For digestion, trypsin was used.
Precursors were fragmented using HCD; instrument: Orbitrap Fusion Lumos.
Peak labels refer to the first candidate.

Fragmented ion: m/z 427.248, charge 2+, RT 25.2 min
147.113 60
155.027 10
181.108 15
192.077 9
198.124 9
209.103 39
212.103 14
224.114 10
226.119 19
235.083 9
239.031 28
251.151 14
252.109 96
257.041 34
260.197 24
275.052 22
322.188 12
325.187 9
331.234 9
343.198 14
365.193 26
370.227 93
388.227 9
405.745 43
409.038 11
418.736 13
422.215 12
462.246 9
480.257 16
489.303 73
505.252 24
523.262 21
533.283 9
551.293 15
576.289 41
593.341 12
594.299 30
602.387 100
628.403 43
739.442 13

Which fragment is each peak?
147.113: y1, 224.114: a2, 251.151: internal-HL, 252.109: b2, 260.197: y2, 331.234: y3, 343.198: internal-LGTA, 365.193: b3, 370.227: y7^2+, 418.736: precursor-NH3^2+, 422.215: b4, 489.303: y5, 505.252: b5-H2O, 523.262: b5, 576.289: b6-H2O, 594.299: b6, 602.387: y6, 739.442: y7

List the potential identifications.
#1 (carb)-AHLGTALK: 0.90

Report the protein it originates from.
Small ribosomal subunit protein uS12 (RPS23, P62266, Homo sapiens), residues 30 to 37.

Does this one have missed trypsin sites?
No missed cleavages.